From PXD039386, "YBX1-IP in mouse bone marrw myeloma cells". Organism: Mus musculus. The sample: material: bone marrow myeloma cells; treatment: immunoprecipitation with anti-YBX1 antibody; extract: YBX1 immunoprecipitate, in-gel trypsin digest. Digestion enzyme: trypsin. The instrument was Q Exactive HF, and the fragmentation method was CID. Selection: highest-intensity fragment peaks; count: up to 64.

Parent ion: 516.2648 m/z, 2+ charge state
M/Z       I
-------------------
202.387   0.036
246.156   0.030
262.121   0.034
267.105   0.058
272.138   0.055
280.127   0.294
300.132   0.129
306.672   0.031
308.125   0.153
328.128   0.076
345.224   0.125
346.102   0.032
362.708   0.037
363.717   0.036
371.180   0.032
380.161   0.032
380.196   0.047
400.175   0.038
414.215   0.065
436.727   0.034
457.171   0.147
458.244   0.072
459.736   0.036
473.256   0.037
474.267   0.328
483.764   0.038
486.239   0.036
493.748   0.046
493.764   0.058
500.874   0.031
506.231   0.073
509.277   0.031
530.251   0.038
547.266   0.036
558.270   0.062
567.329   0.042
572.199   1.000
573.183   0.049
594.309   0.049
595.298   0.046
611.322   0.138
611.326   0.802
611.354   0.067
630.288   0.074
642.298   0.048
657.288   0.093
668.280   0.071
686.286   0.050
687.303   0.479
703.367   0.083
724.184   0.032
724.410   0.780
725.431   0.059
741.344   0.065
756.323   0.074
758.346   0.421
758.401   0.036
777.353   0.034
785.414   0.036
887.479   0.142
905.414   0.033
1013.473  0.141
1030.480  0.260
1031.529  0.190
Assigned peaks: y(2) = 246.16, y(3) = 345.22, y(4) = 474.27, y(5) = 611.33, y(6) = 724.41, y(6)^2 = 362.71, y(7) = 887.48, b(2) = 308.13, b(4) = 558.27, b(5) = 687.30, a(2) = 280.13, p = 1031.53, internal YIH = 414.22
Assignment: [Carbamidomethyl]-SYIHEVAR 0.60